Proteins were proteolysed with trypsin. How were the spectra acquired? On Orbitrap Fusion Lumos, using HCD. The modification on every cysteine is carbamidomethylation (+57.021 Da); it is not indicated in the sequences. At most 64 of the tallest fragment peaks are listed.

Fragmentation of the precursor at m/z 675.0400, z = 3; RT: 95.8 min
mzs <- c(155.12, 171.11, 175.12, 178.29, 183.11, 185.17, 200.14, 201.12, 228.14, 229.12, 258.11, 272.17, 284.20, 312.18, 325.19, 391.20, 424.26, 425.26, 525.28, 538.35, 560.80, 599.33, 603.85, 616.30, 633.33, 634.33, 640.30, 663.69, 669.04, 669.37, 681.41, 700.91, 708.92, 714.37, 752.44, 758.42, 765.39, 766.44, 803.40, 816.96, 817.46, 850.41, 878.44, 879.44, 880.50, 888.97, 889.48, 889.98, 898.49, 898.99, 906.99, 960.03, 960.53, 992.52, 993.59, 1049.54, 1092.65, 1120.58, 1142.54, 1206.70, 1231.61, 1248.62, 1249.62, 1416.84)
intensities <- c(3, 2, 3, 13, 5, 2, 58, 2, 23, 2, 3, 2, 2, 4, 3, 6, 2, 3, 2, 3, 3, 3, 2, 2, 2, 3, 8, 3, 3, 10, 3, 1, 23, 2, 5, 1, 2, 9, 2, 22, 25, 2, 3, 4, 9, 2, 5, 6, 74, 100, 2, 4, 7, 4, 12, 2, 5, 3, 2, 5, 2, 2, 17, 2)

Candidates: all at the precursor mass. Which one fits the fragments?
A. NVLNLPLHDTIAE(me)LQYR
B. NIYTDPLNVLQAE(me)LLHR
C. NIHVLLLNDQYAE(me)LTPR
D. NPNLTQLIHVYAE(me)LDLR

Candidate B. Matched b and y fragment ions: 1 for A, 18 for B, 4 for C and 2 for D.

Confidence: 90%
Fragment annotation: 175.12: y1; 312.18: y2; 425.26: y3; 538.35: y4; 681.41: y5; 752.44: y6; 880.50: y7; 993.59: y8; 1092.65: y9; 1206.70: y10; 603.85: y10^2; 1416.84: y12; 708.92: y12^2; 766.44: y13^2; 816.96: y14^2; 898.49: y15^2; 599.33: y15^3; 228.14: b2; 391.20: b3; 889.48: y15-18^2; 889.98: y15-17^2; 200.14: a2; 669.04: prec-18^3; 669.37: prec-17^3; 325.19: internal PLN; 424.26: internal PLNV; 817.46: y14^2+i; 898.99: y15^2+i